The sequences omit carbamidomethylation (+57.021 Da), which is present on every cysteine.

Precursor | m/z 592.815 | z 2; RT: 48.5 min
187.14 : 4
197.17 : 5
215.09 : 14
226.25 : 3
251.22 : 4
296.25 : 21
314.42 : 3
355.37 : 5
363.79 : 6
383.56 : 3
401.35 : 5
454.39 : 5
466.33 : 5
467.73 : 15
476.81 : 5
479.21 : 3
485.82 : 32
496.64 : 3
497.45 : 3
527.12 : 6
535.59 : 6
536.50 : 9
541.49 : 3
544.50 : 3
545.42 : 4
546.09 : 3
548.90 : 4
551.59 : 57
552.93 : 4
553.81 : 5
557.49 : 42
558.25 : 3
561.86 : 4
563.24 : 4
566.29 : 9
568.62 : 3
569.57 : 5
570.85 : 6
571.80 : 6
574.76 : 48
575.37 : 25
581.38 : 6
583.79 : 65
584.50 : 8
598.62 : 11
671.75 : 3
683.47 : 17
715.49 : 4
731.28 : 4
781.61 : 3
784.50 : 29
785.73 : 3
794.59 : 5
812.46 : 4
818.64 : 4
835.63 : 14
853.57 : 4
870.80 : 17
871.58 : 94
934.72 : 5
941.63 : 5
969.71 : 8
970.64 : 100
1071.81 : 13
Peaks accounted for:
226.25	y2 +AK[+8.0142]
355.37	y3 +E
454.39	y4 +V
683.47	y6 +ND
784.50	y7 +T
871.58	y8 +S
970.64	y9 +V
485.82	y9²⁺
1071.81	y10 +T
536.50	y10²⁺
215.09	b2 +IT
314.42	b3 +V
401.35	b4 +S
853.57	y8-H2O
197.17	b2-H2O
296.25	b3-H2O
812.46	b8-H2O
941.63	b9-H2O
583.79	prec-H2O²⁺
ID: ITVSTNDVEAK[+8.0142]
P(correct): 99%
Theoretical neutral mass: 1183.6176 Da; Organism: Staphylococcus aureus; Order not shown by the fragments: N6-D7, A10-K11

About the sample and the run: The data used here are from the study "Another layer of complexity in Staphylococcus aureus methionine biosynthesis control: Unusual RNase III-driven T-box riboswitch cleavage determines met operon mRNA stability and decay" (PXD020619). The biological material was derived from Staphylococcus aureus subsp. aureus str. Newman. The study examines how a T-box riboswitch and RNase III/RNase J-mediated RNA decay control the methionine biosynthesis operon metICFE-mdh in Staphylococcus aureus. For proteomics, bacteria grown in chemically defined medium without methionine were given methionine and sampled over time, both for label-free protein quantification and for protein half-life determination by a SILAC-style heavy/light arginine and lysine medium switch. The proteins were cleaved with trypsin. Precursor fragmentation: CID. Expect fragment mass errors of up to 0.5 m/z.